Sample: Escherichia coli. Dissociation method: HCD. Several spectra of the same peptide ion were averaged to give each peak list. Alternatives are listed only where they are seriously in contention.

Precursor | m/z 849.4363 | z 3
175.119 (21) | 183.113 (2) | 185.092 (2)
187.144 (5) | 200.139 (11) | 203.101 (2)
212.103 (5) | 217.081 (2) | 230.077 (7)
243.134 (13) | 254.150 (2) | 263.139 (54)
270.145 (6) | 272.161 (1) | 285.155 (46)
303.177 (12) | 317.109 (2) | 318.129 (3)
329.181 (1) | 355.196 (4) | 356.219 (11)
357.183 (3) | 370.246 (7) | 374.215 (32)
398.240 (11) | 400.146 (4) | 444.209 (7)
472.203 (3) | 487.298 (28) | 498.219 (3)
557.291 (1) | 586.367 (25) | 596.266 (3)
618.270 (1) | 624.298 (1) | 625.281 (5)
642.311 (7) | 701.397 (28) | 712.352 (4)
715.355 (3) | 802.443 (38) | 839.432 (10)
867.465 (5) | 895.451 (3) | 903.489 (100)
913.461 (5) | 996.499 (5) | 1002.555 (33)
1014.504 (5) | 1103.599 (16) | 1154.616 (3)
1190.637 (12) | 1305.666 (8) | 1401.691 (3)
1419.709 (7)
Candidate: AVNLN[+0.9840]EGTLTLNDSTVTTDVIAQR [98%]
Calculated monoisotopic mass: 2545.2871 Da
Intensity explained: 77%
Backbone bonds with an ion: 18 of 23
Source protein: Antigen 43 (flu, P39180)
Species: Escherichia coli
Order taken from the database: A1-N3, N5-E6, G7-L9
Fragment ions: 175.119: y1; 185.092: internal TT-H2O; 203.101: internal TT; 217.081: internal TD; 230.077: internal ND; 254.150: internal GTL-H2O; 272.161: internal GTL; 285.155: b3; 303.177: y2; 317.109: internal NDS; 318.129: internal TTD; 329.181: internal TLN; 370.246: a4; 374.215: y3; 398.240: b4; 444.209: internal TLND; 472.203: internal NLN[+0.9840]E; 487.298: y4; 586.367: y5; 624.298: b6-H2O; 625.281: b6-NH3; 642.311: b6; 701.397: y6; 802.443: y7; 895.451: b9-H2O; 903.489: y8; 913.461: b9; 996.499: b10-H2O; 1002.555: y9; 1014.504: b10; 1103.599: y10; 1190.637: y11; 1305.666: y12; 1401.691: y13-H2O; 1419.709: y13